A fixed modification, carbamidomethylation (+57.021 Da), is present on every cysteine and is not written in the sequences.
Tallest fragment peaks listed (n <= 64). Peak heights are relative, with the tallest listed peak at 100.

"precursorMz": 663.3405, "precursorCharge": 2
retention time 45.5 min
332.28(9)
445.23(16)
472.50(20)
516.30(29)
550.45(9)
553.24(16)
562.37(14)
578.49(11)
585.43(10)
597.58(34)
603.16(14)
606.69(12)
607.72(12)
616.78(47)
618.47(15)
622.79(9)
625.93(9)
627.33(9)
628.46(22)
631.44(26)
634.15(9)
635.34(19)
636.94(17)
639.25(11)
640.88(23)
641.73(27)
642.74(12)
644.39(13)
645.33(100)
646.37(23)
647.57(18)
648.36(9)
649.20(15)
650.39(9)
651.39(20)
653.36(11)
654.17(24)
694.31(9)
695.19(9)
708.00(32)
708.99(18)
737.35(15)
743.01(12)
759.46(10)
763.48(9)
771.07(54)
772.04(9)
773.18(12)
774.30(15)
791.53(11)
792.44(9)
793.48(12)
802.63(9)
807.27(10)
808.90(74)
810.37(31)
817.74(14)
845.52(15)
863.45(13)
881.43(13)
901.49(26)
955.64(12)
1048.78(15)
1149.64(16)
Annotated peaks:
695.19 → y7
810.37 → y8
881.43 → y9
332.28 → b3
445.23 → b4
516.30 → b5
631.44 → b6
901.49 → b9
1149.64 → b11
Putative peptide: AIFLADGNVFTTG (confident, 99%)
PTMs: none
Molecular formula: C61H92N14O19
Calculated monoisotopic mass: 1324.6663 Da
Error: +0.1 ppm
Share of listed intensity explained: 15%
Bond coverage: 6 of 12
Species: Homo sapiens
Neutral mass: 1324.666 Da
Order not shown by the fragments: A1-F3, G7-V9, F10-T11, T12-G13

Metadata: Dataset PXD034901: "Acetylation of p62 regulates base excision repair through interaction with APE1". This one is from Homo sapiens. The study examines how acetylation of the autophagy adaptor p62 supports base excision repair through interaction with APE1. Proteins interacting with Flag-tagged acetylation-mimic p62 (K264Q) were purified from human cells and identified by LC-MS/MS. Recorded for this sample: material: cells; genotype: Flag-p62 K264Q (acetylation-mimic) expression; treatment: pull-down bait Flag-p62-K264Q; extract: Flag-M2 affinity purification. Digested with trypsin. Run on LTQ Orbitrap Elite, fragmented with CID. Fragment m/z values are accurate only to about 0.5.